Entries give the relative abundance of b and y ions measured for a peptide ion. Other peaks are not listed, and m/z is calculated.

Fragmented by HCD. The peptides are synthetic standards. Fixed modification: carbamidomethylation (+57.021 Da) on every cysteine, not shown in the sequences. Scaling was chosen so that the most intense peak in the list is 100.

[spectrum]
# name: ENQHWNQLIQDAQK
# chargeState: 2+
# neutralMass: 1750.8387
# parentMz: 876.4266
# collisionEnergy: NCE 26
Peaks
147.113  29 [y1]
244.093  12 [b2]
275.171  29 [y2]
346.208  71 [y3]
372.151  18 [b3]
461.235  53 [y4]
509.210  71 [b4]
589.294  88 [y5]
690.855  88 [y11^2+]
695.290  53 [b5]
702.378  59 [y6]
703.826  12 [b11^2+]
739.345  12 [b12^2+]
754.884  24 [y12^2+]
803.374  18 [b13^2+]
809.333  29 [b6]
811.905  35 [y13^2+]
815.462  41 [y7]
937.391  35 [b7]
943.521  24 [y8]
1050.475  59 [b8]
1057.564  100 [y9]
1163.559  71 [b9]
1243.643  94 [y10]
1291.618  24 [b10]
1380.702  29 [y11]
1406.645  29 [b11]
1477.682  18 [b12]

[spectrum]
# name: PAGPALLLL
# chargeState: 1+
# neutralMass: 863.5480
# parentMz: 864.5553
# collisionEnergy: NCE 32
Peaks
169.097  9 [b2]
226.119  25 [b3]
245.186  2 [y2]
323.171  4 [b4]
394.208  63 [b5]
507.293  100 [b6]
620.377  67 [b7]
639.444  4 [y6]
696.465  3 [y7]
733.461  20 [b8]

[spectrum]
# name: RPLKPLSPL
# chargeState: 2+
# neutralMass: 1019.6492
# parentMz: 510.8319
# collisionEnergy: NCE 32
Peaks
132.102  2 [y1]
229.155  100 [y2]
254.161  2 [b2]
296.700  3 [b5^2+]
316.187  16 [y3]
353.242  2 [b6^2+]
367.245  3 [b3]
396.758  8 [b7^2+]
445.285  8 [b8^2+]
495.340  14 [b4]
526.324  3 [y5]
592.393  3 [b5]
705.477  22 [b6]
792.509  43 [b7]
864.555  2 [y8]

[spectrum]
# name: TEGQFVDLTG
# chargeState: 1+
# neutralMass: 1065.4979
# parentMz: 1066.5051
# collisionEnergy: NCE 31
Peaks
177.087  9 [y2]
231.098  91 [b2]
288.119  25 [b3]
290.171  5 [y3]
416.178  100 [b4]
504.266  3 [y5]
563.246  72 [b5]
651.335  5 [y6]
662.314  27 [b6]
777.341  30 [b7]
779.393  5 [y7]
890.425  10 [b8]
991.473  4 [b9]

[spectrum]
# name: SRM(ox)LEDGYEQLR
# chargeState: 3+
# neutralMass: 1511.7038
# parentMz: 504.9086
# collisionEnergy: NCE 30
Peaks
175.119  20 [y1]
196.092  5 [b3^2+]
244.140  5 [b2]
288.203  13 [y2]
317.155  5 [b5^2+]
354.687  5 [y5^2+]
391.176  18 [b3]
403.179  2 [b7^2+]
416.262  44 [y3]
504.260  48 [b4]
545.304  100 [y4]
633.302  19 [b5]
708.367  19 [y5]
748.329  12 [b6]
765.389  25 [y6]
805.351  35 [b7]
880.416  31 [y7]
968.414  5 [b8]